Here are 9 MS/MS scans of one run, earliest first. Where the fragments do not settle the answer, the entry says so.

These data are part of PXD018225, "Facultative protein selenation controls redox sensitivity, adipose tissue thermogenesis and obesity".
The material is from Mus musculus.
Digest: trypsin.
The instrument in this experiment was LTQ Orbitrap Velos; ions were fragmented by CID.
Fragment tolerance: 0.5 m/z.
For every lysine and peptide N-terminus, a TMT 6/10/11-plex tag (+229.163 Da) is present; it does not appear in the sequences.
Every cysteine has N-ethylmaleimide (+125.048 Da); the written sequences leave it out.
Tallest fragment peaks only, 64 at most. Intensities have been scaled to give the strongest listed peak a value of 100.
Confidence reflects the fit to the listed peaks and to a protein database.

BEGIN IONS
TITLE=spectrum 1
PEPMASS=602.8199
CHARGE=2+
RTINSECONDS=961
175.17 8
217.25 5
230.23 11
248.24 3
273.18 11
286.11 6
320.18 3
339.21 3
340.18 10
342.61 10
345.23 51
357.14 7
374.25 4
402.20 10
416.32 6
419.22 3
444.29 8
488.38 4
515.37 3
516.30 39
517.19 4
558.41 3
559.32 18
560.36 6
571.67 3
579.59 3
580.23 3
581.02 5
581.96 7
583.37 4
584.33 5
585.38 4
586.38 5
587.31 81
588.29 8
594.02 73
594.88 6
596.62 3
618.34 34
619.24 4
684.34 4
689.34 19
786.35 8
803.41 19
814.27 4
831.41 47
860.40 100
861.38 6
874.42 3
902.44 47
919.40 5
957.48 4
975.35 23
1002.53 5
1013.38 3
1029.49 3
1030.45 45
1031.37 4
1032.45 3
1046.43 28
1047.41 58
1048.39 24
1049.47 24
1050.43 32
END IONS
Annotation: {"y(8)+": 860.40, "b(4)+": 587.31, "precursor-H2O++": 594.02, "b(1)+": 345.23, "b(6)+": 831.41, "b(7)+": 902.44, "b(8)+": 1030.45, "b(3)+": 516.30, "y(5)+": 618.34, "y(7)+": 803.41, "y(6)+": 689.34, "a(4)+": 559.32, "b(2)+": 402.20, "b(4)+ isotope": 588.29, "y(1)+": 175.17, "y(7)-NH3+": 786.35, "y(3)-NH3+": 357.14, "y(8)+ isotope": 861.38, "y(2)-NH3+": 286.11, "a(8)+": 1002.53, "a(3)+": 488.38, "b(3)+ isotope": 517.19, "b(5)+": 684.34, "y(5)+ isotope": 619.24, "b(8)+ isotope": 1031.37, "a(7)+": 874.42}
Proposed sequence: N(deam)GNAPFAQR (very high, 99%)

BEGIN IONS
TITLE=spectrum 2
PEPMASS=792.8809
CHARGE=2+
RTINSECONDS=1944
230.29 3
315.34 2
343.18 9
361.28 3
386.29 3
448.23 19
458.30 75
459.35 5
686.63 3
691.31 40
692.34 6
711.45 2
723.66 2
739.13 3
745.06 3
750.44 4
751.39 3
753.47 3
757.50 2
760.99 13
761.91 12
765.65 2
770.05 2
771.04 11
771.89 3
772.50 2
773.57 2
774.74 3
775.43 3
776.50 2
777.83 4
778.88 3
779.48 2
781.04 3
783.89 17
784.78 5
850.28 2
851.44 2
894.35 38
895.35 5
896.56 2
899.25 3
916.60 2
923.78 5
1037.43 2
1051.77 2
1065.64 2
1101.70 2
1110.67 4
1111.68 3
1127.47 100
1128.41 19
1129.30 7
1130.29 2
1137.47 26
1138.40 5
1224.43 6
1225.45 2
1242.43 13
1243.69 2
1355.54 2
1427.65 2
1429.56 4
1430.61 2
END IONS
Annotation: {"y(10)+": 1127.47, "b(2)+": 458.30, "y(6)+": 691.31, "b(6)+": 894.35, "b(9)+": 1137.47, "y(10)+ isotope": 1128.41, "y(3)+": 448.23, "precursor-H2O++": 783.89, "y(11)+": 1242.43, "b(1)+": 343.18, "y(6)+ isotope": 692.34, "b(2)+ isotope": 459.35, "b(9)+ isotope": 1138.40, "b(6)+ isotope": 895.35, "y(2)+": 361.28}
Proposed sequence: LN(deam)GYTDAGDSWR (very high, 98%)

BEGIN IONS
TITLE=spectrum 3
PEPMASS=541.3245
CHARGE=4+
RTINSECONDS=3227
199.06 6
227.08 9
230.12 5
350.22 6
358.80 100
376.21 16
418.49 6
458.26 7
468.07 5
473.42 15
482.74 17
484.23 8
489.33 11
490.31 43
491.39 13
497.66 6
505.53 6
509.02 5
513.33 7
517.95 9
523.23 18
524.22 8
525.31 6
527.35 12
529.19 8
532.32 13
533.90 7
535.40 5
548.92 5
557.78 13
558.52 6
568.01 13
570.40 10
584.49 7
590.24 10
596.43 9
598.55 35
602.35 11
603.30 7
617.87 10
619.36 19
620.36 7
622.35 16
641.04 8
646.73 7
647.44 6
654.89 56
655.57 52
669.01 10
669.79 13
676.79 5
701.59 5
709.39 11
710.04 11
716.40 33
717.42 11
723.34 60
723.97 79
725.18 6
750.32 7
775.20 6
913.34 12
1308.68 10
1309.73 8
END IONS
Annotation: {"y(4)++": 358.80, "b(10)++": 723.34, "b(9)++": 654.89, "y(2)+": 490.31, "b(8)++": 598.55, "y(4)+": 716.40, "y(3)+": 619.36, "b(10)+++": 482.74, "y(1)+": 376.21, "y(2)-NH3+": 473.42, "y(2)+ isotope": 491.39, "y(7)-H2O++": 568.01, "y(4)+ isotope": 717.42, "y(3)-NH3+": 602.35, "b(9)+": 1308.68, "b(3)-NH3+ or b(13)+++": 596.43, "b(9)+ isotope": 1309.73, "b(7)++": 505.53, "y(11)++": 775.20, "y(9)++": 676.79}
Proposed sequence: NRLPVLSWIHPENK at M+1 (very high, 99%)

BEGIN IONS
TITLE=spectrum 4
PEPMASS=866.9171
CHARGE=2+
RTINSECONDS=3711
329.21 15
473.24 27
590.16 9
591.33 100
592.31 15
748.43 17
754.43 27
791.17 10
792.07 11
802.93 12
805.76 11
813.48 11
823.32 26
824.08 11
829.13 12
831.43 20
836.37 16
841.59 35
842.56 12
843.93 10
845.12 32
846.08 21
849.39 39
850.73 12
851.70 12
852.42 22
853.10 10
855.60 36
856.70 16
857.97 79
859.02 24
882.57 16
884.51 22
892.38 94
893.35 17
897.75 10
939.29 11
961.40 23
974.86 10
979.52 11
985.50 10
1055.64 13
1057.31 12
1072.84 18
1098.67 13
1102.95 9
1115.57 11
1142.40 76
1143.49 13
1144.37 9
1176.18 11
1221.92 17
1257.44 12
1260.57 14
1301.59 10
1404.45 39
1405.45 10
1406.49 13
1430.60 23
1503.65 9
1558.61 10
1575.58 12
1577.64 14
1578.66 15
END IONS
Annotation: {"b(3)+": 591.33, "y(7)+": 892.38, "precursor-H2O++": 857.97, "y(9)+": 1142.40, "y(11)+": 1404.45, "b(5)+": 841.59, "b(4)+": 754.43, "b(5)-H2O+": 823.32, "y(8)-H2O+": 961.40, "b(9)+": 1430.60, "y(7)+ isotope": 893.35, "b(1)+": 329.21, "b(3)+ isotope": 592.31, "y(9)+ isotope": 1143.49, "y(10)+": 1257.44, "b(5)+ isotope": 842.56, "y(8)+": 979.52, "a(5)+": 813.48, "b(7)+": 1115.57, "b(11)+": 1558.61, "b(8)+": 1301.59, "y(11)+ isotope": 1405.45}
Proposed sequence: VFDYSE(-h2o)YWEGAR (low, 60%) or VFDYS(-h2o)EYWEGAR (very low, 25%) or something else (very low, 15%)

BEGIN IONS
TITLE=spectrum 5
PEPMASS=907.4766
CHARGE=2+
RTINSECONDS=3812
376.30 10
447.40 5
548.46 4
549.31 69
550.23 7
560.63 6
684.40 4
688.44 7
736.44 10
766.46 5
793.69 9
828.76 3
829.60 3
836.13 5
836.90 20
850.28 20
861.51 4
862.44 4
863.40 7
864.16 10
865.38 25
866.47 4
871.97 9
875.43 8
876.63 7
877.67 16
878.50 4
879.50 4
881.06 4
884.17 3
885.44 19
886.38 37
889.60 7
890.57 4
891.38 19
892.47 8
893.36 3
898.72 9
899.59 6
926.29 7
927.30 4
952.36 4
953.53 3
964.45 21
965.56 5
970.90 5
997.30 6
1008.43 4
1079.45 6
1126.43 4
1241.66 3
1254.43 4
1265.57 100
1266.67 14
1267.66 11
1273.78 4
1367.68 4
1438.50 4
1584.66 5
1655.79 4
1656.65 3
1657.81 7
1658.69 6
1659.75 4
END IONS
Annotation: {"y(9)+": 1265.57, "b(3)+": 549.31, "y(6)+": 964.45, "b(6)+": 850.28, "y(9)+ isotope": 1266.67, "y(1)+": 376.30, "precursor-H2O++": 898.72, "y(4)+": 688.44, "b(3)+ isotope": 550.23, "y(7)+": 1079.45, "b(7)+": 997.30, "y(2)+": 447.40, "y(6)+ isotope": 965.56, "b(8)+": 1126.43, "b(11)+": 1438.50, "b(10)+": 1367.68, "b(9)+": 1254.43}
Proposed sequence: GFN(deam)GEDFEQLAK (high, 95%)

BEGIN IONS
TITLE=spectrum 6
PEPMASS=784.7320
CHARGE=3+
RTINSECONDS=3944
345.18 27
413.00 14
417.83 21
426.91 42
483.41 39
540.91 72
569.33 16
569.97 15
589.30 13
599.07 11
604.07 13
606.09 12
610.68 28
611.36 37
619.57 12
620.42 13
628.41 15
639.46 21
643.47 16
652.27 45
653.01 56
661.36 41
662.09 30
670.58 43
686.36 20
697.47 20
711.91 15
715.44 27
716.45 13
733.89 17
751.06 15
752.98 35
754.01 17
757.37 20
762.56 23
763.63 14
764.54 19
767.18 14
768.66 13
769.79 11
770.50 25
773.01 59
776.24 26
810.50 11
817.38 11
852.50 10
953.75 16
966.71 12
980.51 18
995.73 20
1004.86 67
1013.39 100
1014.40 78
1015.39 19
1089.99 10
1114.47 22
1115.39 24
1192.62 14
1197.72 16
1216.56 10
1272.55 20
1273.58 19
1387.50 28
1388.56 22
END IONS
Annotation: {"y(8)+": 1013.39, "y(8)+ isotope": 1014.40, "b(8)++": 540.91, "y(18)++ or b(16)++": 1004.86, "b(11)++": 670.58, "b(6)++": 426.91, "b(11)-H2O++": 661.36, "b(7)++": 483.41, "y(12)+": 1387.50, "y(3)+ or b(1)+": 345.18, "b(5)+": 715.44, "y(9)+": 1114.47, "y(12)+ isotope": 1388.56, "y(11)+": 1272.55, "b(5)-H2O+": 697.47, "y(11)+ isotope": 1273.58, "b(9)++": 569.33, "b(4)+": 628.41, "y(13)++": 751.06, "b(13)++": 768.66, "b(5)+ isotope": 716.45, "y(5)+": 589.30, "y(14)-H2O++": 810.50, "y(6)+": 817.38, "b(6)+": 852.50, "b(18)++": 1089.99}
Proposed sequence: N(deam)ALVSHLDGTTPVCEDIGR (high, 90%)

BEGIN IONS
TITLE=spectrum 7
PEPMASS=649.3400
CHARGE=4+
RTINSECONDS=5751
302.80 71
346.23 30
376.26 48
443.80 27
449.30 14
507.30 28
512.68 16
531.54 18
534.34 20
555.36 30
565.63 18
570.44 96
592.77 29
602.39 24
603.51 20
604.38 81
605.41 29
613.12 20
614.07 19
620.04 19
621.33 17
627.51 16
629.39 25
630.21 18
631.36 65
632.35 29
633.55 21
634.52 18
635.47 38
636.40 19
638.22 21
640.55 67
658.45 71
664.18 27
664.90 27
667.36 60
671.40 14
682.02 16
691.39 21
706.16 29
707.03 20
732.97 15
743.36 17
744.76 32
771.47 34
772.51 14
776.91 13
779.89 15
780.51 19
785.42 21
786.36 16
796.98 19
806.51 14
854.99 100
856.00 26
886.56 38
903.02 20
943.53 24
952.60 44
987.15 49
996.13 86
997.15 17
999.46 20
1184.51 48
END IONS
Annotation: {"y(13)++": 854.99, "y(8)++": 570.44, "b(17)++": 996.13, "y(3)+": 604.38, "y(3)++": 302.80, "b(10)++": 631.36, "y(10)++": 667.36, "b(17)-H2O++": 987.15, "y(1)+": 376.26, "b(16)++": 952.60, "b(7)+": 886.56, "y(4)++": 346.23, "y(3)+ isotope": 605.41, "y(2)+": 507.30, "b(16)-H2O++": 943.53, "b(6)+": 785.42, "y(4)+": 691.39, "b(15)++": 903.02, "y(11)++": 732.97, "b(5)+": 671.40, "y(12)++": 806.51, "b(13)-H2O++": 776.91}
Proposed sequence: AVASLNTPFMPPDPDVSPMK plus a sodium ion in place of a proton (+21.982 Da), site not determined (high, 90%)

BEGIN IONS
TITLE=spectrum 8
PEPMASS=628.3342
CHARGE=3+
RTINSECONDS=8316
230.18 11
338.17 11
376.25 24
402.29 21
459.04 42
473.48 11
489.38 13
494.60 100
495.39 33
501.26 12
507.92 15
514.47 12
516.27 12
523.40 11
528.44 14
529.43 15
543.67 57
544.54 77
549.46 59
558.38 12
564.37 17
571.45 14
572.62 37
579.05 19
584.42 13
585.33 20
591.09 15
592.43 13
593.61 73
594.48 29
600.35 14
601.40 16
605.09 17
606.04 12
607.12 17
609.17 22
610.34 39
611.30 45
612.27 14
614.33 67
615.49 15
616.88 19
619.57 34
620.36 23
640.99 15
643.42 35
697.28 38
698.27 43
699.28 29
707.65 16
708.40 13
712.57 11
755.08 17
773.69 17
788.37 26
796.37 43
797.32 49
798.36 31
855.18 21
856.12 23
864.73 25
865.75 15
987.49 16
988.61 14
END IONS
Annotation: {"b(7)++": 494.60, "b(9)++": 593.61, "b(8)++ or b(3)+": 543.67, "y(5)+": 796.37, "b(6)++": 459.04, "y(4)+": 697.28, "a(2)+": 402.29, "b(10)++": 707.65, "b(7)+": 987.49, "y(2)+": 338.17}
Proposed sequence: SILPFEAVVCMYR at M+1 (low, 60%) or something else (low, 40%)

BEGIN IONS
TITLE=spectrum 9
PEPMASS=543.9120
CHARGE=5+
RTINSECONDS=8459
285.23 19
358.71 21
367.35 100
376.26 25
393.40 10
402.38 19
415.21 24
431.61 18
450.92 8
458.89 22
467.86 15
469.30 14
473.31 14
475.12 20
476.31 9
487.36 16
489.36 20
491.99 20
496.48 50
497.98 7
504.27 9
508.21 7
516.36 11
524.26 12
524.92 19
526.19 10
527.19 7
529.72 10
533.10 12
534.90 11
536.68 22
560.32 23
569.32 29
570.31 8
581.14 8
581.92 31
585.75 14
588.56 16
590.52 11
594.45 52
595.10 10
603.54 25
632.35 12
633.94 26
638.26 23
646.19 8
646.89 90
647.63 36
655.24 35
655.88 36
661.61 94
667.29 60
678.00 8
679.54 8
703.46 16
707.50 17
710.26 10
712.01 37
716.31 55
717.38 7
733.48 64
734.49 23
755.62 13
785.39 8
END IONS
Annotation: {"y(4)++": 367.35, "y(4)+": 733.48, "y(13)+++": 667.29, "b(5)+ or y(14)+++": 716.31, "y(11)+++": 594.45, "b(11)++": 712.01, "b(10)++": 655.24, "b(9)++": 581.92, "b(4)+": 569.32, "y(1)+": 376.26, "y(6)++": 603.54, "b(2)+": 415.21, "y(4)+ isotope": 734.49, "y(2)+": 489.36, "b(12)++": 755.62, "b(4)+ isotope": 570.31, "b(6)-H2O+": 785.39}
Proposed sequence: ANPGFSMLDFLSDKPFIK at M+1 (very high, 99%)